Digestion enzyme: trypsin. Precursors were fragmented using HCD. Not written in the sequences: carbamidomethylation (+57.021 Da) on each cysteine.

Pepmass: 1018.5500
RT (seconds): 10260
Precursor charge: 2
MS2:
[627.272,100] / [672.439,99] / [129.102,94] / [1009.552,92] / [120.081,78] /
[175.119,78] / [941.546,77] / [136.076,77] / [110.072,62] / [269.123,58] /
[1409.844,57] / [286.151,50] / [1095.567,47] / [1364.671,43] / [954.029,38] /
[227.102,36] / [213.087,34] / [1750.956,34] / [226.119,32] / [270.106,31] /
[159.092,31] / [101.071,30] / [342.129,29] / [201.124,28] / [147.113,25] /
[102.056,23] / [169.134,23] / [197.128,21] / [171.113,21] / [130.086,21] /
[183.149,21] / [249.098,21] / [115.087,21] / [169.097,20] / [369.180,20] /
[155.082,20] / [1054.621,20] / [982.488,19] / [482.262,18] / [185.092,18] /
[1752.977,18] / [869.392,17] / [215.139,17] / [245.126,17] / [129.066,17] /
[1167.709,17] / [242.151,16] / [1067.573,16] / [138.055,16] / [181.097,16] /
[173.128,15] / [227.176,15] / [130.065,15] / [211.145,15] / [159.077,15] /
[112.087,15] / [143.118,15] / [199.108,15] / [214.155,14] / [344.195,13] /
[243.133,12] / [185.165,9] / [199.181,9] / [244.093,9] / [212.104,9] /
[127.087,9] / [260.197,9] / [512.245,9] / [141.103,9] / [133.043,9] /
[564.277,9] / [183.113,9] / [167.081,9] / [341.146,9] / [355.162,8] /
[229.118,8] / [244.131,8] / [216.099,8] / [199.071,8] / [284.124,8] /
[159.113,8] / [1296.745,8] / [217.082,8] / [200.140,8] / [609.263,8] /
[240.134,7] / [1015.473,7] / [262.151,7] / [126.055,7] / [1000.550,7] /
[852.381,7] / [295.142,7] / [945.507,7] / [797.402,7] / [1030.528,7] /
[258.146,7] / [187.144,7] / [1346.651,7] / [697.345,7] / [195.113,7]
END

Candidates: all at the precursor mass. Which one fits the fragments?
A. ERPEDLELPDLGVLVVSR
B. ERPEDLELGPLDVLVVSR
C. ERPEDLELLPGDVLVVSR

C fits best. Matched b and y ions per candidate: 15 for A, 15 for B and 17 for C.

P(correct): 90%
Marked peaks:
  175.119 y1+
  262.151 y2+
  672.439 y6+
  941.546 y9+
  1054.621 y10+
  1167.709 y11+
  1296.745 y12+
  1409.844 y13+
  1750.956 y16+
  954.029 y17++
  286.151 b2+
  512.245 b4+
  627.272 b5+
  869.392 b7+
  982.488 b8+
  1095.567 b9+
  1364.671 b12+
  245.126 y2-NH3+
  344.195 y3-NH3+
  945.507 y17-NH3++
  269.123 b2-NH3+
  609.263 b5-H2O+
  852.381 b7-NH3+
  1346.651 b12-H2O+
  102.056 a1+
  1067.573 a9+
  1009.552 precursor-H2O++
  127.087 PG-CO internal
  155.082 PG internal
  183.149 LP-CO internal
  199.108 PE-CO internal
  199.181 LL-CO internal
  201.124 DL-CO internal
  211.145 LP internal
  215.139 LE-CO internal
  227.102 PE internal
  227.176 LL internal
  229.118 DL internal
  243.133 LE internal
  270.106 PGD internal
  342.129 PED internal
  369.180 PGDV internal
  482.262 PGDVL internal
  112.087 immonium R-NH3